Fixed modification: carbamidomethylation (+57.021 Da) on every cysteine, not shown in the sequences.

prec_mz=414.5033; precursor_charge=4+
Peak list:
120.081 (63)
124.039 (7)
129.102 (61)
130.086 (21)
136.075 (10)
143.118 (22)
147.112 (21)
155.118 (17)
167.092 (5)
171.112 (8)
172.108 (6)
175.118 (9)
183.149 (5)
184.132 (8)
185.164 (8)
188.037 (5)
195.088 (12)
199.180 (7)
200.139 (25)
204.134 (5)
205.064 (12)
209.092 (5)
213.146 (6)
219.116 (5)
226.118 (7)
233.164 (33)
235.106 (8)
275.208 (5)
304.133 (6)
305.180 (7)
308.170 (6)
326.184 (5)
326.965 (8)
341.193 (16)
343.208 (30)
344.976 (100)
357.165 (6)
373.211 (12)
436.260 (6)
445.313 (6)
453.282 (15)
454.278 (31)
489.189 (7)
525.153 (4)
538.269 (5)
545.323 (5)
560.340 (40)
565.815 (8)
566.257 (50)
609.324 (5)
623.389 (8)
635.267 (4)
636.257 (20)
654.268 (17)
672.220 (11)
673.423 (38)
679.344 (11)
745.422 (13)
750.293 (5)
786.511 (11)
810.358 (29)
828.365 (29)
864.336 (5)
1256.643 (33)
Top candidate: NKPILGM(ox)VIIN(deam)GLKK
Estimated confidence: 0.99
Measured neutral mass: 1653.984 Da; Residues whose order the peaks leave open: N1-I4, M7-V8, G12-L13
Explained peaks: 129.102 [y1-H2O], 130.086 [y1-NH3], 147.112 [y1], 226.118 [b2-NH3], 275.208 [y2], 436.260 [b4-NH3], 445.313 [y4], 453.282 [b4], 545.323 [y10++], 560.340 [y5], 623.389 [b6], 673.423 [y6], 786.511 [y7]

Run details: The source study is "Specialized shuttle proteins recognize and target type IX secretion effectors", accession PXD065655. The sample comes from Flavobacterium johnsoniae. Experimental condition: strain: CJ1827 (streptomycin-resistant derivative of ATCC 17061); material: cell lysate; medium: Casitone Yeast Extract (CYE); extract: anti-GFP co-immunoprecipitation after DSSO cross-linking. The peptides come from proteins digested with trypsin. Mass spectrometer: Q Exactive Plus. These are deconvoluted peaks, so an ion of higher charge, the precursor included, can appear at its 1+ m/z.